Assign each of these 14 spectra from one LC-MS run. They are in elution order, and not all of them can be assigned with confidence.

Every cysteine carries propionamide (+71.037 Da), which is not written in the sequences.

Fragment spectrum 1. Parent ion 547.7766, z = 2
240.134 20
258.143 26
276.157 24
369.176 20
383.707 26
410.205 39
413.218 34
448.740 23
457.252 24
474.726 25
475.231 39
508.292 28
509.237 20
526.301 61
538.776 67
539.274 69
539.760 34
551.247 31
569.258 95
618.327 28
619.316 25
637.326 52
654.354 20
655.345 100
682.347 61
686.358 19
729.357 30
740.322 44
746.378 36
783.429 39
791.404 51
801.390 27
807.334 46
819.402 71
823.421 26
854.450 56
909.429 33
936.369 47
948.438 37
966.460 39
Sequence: EAE(-h2o)KELHEK
Estimated probability: 0.45
Could also be: E(-h2o)AEKELHEK, probability 0.45
Too few site-determining ions to place the modification firmly.
Fragment matches (top candidate):
  276.157 y2
  413.218 y3
  526.301 y4
  655.345 y5
  569.258 b5
  682.347 b6
  819.402 b7
  410.205 b7^2+
  948.438 b8
  474.726 b8^2+
  258.143 y2-18
  508.292 y4-18
  637.326 y5-18
  383.707 y6-17^2+
  551.247 b5-18
  801.390 b7-18
  791.404 a7
  538.776 precursor-18^2+
  240.134 E(-h2o)K internal
  369.176 E(-h2o)KE internal
  509.237 ELHE internal
  539.274 precursor-18^2+ iso1

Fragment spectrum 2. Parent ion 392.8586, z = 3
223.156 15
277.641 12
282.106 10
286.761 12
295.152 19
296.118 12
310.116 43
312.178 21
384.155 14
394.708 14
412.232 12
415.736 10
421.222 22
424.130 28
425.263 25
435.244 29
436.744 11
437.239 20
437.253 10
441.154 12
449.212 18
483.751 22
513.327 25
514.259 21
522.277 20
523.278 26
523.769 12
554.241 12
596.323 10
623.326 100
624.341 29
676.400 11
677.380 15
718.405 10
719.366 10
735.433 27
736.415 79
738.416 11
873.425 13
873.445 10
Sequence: MGDHLTN(-nh3)LHR
Estimated probability: 0.75
Fragment matches:
  312.178 y2
  425.263 y3
  522.277 y4
  623.326 y5
  736.415 y6
  437.239 y7^2+
  441.154 b4
  554.241 b5
  295.152 y2-17
  718.405 y6-18
  514.259 y9-18^2+
  310.116 GDH internal
  449.212 HLTN(-nh3) internal

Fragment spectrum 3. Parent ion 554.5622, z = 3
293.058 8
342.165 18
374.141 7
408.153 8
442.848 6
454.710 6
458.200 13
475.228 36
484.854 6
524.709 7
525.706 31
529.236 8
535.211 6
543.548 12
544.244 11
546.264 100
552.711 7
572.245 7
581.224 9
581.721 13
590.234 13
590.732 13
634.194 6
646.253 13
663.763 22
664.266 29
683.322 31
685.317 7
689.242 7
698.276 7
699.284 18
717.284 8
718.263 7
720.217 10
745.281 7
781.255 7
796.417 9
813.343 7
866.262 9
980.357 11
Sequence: HQAFEAELHANADR and an iron(III) ion in place of three protons (+52.911 Da), position not fixed by the fragments
Estimated probability: 0.40
Fragment matches:
  475.228 y4
  546.264 y5
  683.322 y6
  342.165 y6^2+
  796.417 y7
  866.262 b7
  458.200 y4-17
  529.236 y5-17
  454.710 y8-17^2+

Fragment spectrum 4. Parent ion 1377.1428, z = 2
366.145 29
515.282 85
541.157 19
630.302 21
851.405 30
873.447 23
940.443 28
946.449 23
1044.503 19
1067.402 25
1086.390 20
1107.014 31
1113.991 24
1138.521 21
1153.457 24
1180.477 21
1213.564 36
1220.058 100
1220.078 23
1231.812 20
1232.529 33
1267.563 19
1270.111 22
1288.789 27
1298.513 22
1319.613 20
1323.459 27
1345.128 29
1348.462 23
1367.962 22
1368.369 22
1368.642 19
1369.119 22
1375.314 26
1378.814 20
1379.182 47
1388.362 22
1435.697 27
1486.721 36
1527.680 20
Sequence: none found

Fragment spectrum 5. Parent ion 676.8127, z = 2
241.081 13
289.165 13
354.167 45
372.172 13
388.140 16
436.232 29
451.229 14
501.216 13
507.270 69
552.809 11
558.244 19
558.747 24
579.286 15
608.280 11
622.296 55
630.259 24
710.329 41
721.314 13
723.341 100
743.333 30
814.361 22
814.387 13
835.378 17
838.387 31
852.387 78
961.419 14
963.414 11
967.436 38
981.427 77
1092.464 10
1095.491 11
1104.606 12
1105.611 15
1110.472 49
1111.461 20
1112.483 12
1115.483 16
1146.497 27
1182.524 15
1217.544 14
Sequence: ELEEETN(deam)AFNR
Estimated probability: 0.90
Fragment matches:
  289.165 y2
  436.232 y3
  507.270 y4
  622.296 y5
  723.341 y6
  852.387 y7
  981.427 y8
  1110.472 y9
  372.172 b3
  501.216 b4
  630.259 b5
  963.414 y8-18
  1092.464 y9-18
  354.167 b3-18

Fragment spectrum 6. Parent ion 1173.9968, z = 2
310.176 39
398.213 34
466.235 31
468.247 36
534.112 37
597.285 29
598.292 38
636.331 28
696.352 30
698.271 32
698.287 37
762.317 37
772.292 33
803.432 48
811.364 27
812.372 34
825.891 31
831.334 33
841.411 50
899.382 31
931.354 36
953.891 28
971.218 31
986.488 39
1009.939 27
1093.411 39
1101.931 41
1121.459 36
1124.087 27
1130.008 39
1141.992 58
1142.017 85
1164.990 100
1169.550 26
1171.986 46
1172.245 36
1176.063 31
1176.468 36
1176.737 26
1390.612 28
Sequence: no confident match

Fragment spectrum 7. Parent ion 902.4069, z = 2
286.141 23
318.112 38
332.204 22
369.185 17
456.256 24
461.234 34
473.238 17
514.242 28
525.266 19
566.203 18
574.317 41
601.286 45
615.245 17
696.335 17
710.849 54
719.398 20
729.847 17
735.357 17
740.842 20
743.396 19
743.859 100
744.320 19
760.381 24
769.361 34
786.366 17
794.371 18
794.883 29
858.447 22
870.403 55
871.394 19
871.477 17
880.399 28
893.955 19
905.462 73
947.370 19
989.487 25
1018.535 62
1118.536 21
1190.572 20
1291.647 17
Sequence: (fo)-GMTPAEAEMHFLENAK
Estimated probability: 0.85
Fragment matches:
  461.234 y4
  574.317 y5
  858.447 y7
  989.487 y8
  1118.536 y9
  743.859 y13^2+
  794.371 y14^2+
  318.112 b3
  615.245 b6

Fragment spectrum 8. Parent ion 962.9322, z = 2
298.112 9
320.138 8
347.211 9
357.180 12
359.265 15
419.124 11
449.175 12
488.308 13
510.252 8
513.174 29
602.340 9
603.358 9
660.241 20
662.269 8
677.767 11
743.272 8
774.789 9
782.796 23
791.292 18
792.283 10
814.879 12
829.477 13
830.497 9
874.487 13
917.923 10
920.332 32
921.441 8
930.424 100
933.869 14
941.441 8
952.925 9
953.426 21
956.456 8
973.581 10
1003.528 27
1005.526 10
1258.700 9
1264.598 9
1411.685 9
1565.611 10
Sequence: HM(ox)SE(me)FMECNLNELVK
Estimated probability: 0.20
Could also be: HMSE(me)FM(ox)ECNLNELVK, probability 0.15
Too few site-determining ions to place the modification firmly.
Fragment matches (top candidate):
  359.265 y3
  488.308 y4
  602.340 y5
  829.477 y7
  1003.528 y8
  662.269 b5
  774.789 b12-18^2+

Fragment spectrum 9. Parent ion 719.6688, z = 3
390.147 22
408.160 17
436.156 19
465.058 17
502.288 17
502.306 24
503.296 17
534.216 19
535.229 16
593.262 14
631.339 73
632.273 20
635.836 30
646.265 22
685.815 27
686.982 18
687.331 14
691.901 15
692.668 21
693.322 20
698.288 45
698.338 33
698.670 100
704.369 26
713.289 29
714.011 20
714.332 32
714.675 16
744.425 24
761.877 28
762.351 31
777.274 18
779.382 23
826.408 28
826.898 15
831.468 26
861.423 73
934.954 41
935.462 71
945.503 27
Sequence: (fo)-EMFAQDHPEVNSLEEVVR
Estimated probability: 0.90
Fragment matches:
  502.306 y4
  631.339 y5
  744.425 y6
  831.468 y7
  945.503 y8
  635.836 y11^2+
  704.369 y12^2+
  761.877 y13^2+
  861.423 y15^2+
  934.954 y16^2+
  436.156 b3
  698.288 b12-18^2+
  408.160 a3
  935.462 y16^2+ iso1

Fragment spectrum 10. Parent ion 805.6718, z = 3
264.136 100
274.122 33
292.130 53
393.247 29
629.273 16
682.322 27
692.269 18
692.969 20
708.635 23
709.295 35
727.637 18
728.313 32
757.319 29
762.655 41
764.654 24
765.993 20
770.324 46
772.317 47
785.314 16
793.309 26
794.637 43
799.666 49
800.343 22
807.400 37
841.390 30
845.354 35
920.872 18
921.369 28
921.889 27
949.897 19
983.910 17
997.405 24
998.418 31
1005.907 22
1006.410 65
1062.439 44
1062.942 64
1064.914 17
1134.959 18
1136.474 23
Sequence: QYPWGVVQVENENHCDFVK + an iron(III) ion in place of three protons (+52.911 Da) (site open)
Estimated probability: 0.40
Fragment matches:
  393.247 y3
  682.322 y5
  793.309 y12^2+
  920.872 y15^2+
  1062.439 y17^2+
  708.635 y17^3+
  292.130 b2
  1134.959 b18^2+
  274.122 b2-18
  264.136 a2
  799.666 precursor-18^3+
  921.369 y15^2+ iso1
  1062.942 y17^2+ iso1

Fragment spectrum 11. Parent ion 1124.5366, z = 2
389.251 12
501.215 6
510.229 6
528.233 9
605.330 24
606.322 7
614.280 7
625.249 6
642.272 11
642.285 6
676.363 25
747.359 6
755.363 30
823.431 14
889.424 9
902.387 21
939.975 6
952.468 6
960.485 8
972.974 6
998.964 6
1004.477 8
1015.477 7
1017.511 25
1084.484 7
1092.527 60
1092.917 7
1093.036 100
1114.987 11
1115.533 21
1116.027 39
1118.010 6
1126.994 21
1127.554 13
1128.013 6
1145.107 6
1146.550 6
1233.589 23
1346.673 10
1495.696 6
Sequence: (fo)-LDETGNLMISEGHFASETIR
Estimated probability: 0.30
Fragment matches:
  389.251 y3
  605.330 y5
  676.363 y6
  823.431 y7
  960.485 y8
  1017.511 y9
  1146.550 y10
  1233.589 y11
  1346.673 y12
  902.387 b8
  1015.477 b9
  1115.533 precursor-18^2+
  1116.027 precursor-17^2+

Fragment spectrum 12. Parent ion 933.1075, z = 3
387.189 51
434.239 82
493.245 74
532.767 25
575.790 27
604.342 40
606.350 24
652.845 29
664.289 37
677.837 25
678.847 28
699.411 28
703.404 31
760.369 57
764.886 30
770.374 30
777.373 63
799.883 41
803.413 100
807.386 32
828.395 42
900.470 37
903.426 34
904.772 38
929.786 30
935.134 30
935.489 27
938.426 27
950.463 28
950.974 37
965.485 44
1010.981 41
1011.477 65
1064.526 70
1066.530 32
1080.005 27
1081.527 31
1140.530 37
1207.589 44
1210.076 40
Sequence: SAVEYNIFEGM(ox)ECHGSP(ox)LVVISQGK
Estimated probability: 0.25
Could also be: SAVEYNIFEGM(ox)ECH(ox)GSPLVVISQGK, probability 0.05
Too few site-determining ions to place the modification firmly.
Fragment matches (top candidate):
  1010.981 y18^2+
  387.189 b4
  664.289 b6
  777.373 b7
  1011.477 y18^2+ iso1

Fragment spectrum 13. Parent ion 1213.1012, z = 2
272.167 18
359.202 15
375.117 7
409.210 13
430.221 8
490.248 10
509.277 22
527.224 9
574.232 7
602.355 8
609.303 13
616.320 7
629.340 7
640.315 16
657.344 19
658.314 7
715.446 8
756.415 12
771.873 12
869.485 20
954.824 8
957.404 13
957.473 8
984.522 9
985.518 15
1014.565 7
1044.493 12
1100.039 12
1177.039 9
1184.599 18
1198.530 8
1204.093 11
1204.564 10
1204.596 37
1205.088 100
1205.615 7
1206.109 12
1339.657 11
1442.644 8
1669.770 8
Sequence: QVLGQMVIDEELLGD(-h2o)GHSYSPR
Estimated probability: 0.30
Fragment matches:
  272.167 y2
  359.202 y3
  609.303 y5
  957.404 y9
  1669.770 y15
  657.344 b6
  756.415 b7
  869.485 b8
  984.522 b9
  509.277 b5-17
  640.315 b6-17
  629.340 a6
  1204.093 precursor-18^2+
  1204.596 precursor-17^2+
  1205.088 precursor-17^2+ iso1

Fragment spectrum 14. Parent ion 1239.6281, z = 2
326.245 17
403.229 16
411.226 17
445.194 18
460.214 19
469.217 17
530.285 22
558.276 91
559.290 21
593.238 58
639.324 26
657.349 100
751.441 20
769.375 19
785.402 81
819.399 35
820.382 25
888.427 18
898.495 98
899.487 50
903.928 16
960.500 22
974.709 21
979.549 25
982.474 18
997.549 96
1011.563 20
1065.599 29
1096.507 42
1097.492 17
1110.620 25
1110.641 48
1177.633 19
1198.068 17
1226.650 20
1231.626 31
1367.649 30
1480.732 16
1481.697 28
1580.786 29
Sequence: SEVELVQLVIDGVN(deam)YLIDCER
Estimated probability: 0.15
Could also be: SEVELVQLVIDGVNYLIDCER via the M+1 peak, probability 0.15; SEVELVQLVIDGVNYLIDCER(cit), probability 0.05
Fragment matches (top candidate):
  593.238 y4
  819.399 y6
  982.474 y7
  1097.492 y8
  1481.697 y12
  1580.786 y13
  445.194 b4
  558.276 b5
  657.349 b6
  785.402 b7
  898.495 b8
  997.549 b9
  1110.641 b10
  639.324 b6-18
  979.549 b9-18
  530.285 a5
  326.245 LVI internal

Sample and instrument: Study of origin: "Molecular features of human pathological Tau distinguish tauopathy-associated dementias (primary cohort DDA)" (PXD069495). The sample was prepared from Homo sapiens. Recorded for this sample: material: cerebral cortex; clinical group: chronic traumatic encephalopathy; extract: sarkosyl-insoluble fraction. Digestion enzyme: trypsin. What were the spectra measured on? timsTOF Pro.